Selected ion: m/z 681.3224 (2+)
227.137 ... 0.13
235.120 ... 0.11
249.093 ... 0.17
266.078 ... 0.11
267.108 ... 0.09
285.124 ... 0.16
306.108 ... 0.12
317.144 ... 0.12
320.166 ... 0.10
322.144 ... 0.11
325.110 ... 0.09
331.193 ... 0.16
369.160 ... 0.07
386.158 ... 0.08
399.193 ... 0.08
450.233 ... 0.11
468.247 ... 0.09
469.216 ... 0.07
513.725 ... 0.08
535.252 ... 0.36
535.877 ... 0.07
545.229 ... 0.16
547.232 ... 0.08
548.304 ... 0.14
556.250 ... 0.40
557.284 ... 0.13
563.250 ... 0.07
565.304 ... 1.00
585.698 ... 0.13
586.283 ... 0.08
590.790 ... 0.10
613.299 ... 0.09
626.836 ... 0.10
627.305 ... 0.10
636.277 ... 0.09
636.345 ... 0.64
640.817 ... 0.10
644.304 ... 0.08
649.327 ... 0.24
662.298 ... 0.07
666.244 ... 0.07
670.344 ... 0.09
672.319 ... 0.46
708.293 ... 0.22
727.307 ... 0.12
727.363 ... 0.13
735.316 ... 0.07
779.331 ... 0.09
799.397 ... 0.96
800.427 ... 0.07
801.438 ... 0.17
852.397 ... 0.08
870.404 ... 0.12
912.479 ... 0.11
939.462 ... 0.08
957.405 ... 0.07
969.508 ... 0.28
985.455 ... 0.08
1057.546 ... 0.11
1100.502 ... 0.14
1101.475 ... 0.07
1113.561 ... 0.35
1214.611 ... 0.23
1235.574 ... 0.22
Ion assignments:
331.193,y3
468.247,y4
565.304,y5
636.345,y6
799.397,y7
912.479,y8
969.508,y9
1113.561,y11
557.284,y11++
1214.611,y12
249.093,b2
306.108,b3
563.250,b6
227.137,y2-NH3
545.229,b6-H2O
708.293,b7-H2O
779.331,b8-H2O
1100.502,b11-H2O
535.252,a6
649.327,p-CH4SO++
672.319,p-H2O++
469.216,internal-YAPH
Interpretation: M(ox)TGSGIYAPHSPK
Posterior probability: 99%
Chemical formula: C59H92N16O19S; Error: -10.5 ppm; Matched intensity: 58%; Cleavages seen: 10 of 12; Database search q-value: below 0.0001; Source protein: Vanin 2 (VNN2, F1N3U5); Protein positions: 274-286; Species: Bos taurus

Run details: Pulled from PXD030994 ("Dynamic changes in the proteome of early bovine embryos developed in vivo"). The sample was taken from Bos taurus. Recorded for this sample: strain: Holstein (donor dams); material: pooled embryos; setting: developed in vivo; time: blastocyst. Proteolysis was carried out with trypsin. What were the spectra measured on? timsTOF Pro.